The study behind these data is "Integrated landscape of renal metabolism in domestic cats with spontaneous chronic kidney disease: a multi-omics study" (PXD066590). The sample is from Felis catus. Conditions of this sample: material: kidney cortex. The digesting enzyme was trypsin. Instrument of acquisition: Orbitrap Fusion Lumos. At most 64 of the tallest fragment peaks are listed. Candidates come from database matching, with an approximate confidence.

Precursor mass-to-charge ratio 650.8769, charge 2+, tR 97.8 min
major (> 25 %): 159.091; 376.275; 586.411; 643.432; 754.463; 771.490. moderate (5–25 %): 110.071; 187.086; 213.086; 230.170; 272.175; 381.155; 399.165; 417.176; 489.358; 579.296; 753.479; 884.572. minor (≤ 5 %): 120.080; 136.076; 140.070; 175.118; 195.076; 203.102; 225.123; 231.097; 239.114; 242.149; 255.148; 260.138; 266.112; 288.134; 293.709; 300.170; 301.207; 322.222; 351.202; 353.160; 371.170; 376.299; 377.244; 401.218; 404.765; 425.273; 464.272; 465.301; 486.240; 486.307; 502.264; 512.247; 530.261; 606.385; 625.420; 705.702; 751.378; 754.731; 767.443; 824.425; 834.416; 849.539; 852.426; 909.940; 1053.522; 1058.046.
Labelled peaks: 376.275 -> y1 | 489.358 -> y2 | 586.411 -> y3 | 643.432 -> y4 | 322.222 -> y4²⁺ | 771.490 -> y5 | 884.572 -> y6 | 231.097 -> b2 | 417.176 -> b3 | 530.261 -> b4 | 625.420 -> y4-H2O | 754.463 -> y5-NH3 | 213.086 -> b2-H2O | 399.165 -> b3-H2O | 512.247 -> b4-H2O | 203.102 -> a2 | 502.264 -> a4 | 242.149 -> int(LQ) | 260.138 -> int(TW-CO) | 272.175 -> int(WL-CO) | 288.134 -> int(TW) | 300.170 -> int(WL) | 401.218 -> int(TWL) | 159.091 -> imm(W) | 230.170 -> whole tag
Ranking: {"ETWLQGPLK[TMT6plex]": "99%"}
Modifications: a TMT 6/10/11-plex tag on K9
Molecular formula: C58[13C]4H98N13[15N]O16
Calculated monoisotopic mass: 1299.7390 Da
Precursor mass error: +0.2 ppm
Matched intensity: 77%
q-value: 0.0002
Protein match: glutathione transferase (GSTP1, A0ABI7Z468)
Protein positions: 265-273
Measured neutral mass: 1299.739 Da